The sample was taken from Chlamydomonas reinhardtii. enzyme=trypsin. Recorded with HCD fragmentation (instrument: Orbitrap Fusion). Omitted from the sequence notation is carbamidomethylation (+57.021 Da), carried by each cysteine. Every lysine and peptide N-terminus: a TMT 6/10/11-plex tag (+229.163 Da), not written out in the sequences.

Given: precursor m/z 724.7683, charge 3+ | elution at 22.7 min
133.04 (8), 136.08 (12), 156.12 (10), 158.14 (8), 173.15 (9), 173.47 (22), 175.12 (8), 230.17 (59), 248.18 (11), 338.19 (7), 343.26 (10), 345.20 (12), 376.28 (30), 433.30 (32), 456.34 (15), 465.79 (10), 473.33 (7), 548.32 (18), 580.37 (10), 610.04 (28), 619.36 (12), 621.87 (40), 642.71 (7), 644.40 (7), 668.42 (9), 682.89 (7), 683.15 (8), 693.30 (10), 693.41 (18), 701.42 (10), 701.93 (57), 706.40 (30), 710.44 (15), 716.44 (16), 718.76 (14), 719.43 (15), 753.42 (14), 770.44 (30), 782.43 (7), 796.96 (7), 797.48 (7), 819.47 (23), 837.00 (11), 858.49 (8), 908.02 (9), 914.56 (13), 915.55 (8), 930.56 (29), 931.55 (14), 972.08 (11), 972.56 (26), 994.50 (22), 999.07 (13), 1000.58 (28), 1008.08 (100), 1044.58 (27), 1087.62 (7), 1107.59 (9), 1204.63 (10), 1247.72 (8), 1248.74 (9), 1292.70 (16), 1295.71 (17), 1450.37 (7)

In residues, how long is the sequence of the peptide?
10 amino acid residues.

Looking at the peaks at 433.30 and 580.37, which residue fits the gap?
Spacing 147.07 -> phenylalanine (F), residue mass 147.07.

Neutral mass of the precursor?
That works out to 2171.283 Da: (m/z − 1.00728) × 3.

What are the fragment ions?
376.28 -> y1 +K; 433.30 -> y2 +G; 580.37 -> y3 +F; 770.44 -> y4 +W(+3.99); 621.87 -> y6++ +KD; 914.56 -> y9++ +LKD; 610.04 -> y9+++; 345.20 -> b1 +D; 930.56 -> b4 +LKD; 465.79 -> b4++; 644.40 -> b5++ +K; 701.93 -> b6++ +D; 796.96 -> b7++ +W(+3.99); 753.42 -> y4-NH3; 693.41 -> b6-NH3++; 718.76 -> prec-H2O+++; 230.17 -> tag ion

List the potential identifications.
- DLKDKDW(+3.99)FGK (fairly confident, 90%)